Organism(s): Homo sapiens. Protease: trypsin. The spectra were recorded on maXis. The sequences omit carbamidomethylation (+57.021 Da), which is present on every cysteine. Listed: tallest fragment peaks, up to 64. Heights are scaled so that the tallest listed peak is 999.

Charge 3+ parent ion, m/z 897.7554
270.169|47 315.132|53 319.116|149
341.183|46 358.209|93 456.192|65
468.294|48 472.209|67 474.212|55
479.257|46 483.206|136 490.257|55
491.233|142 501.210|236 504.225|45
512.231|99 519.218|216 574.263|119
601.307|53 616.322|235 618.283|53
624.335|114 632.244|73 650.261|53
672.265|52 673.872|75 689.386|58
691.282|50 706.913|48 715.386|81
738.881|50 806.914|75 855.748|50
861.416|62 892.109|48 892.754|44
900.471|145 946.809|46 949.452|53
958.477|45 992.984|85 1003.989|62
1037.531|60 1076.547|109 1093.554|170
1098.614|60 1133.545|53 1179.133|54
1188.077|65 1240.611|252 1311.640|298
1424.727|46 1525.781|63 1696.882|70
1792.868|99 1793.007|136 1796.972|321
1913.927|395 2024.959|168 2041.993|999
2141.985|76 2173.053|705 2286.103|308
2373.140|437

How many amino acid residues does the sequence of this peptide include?
It has 25 residues.

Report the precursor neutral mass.
Subtract 1.00728 from the m/z and multiply the result by 3: 2690.244 Da.

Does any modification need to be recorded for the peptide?
No, none to report.

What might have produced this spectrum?
TGCSLMGASVDSTLAFNTYVHFQGK (very strong, 99%)

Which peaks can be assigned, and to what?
{"479.257": "y4", "616.322": "y5", "715.386": "y6", "490.257": "y8++", "1093.554": "y9", "1240.611": "y10", "1311.640": "y11", "1424.727": "y12", "1525.781": "y13", "806.914": "y14++", "1913.927": "y17", "992.984": "y18++", "2041.993": "y19", "2173.053": "y20", "2286.103": "y21", "2373.140": "y22", "519.218": "b5", "650.261": "b6", "861.416": "y7-NH3", "2024.959": "y19-NH3", "501.210": "b5-H2O", "632.244": "b6-H2O"}

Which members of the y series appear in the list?
y4, y5, y6, y8, y9, y10, y11, y12, y13, y14, y17, y18, y19, y20, y21 and y22.

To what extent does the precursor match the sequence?
The theoretical m/z is 897.7562, which gives an error of -0.9 ppm.

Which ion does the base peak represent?
Identity of m/z 2041.993: y19 - the last 19 residues (GASVDSTLAFNTYVHFQGK), charge 1+.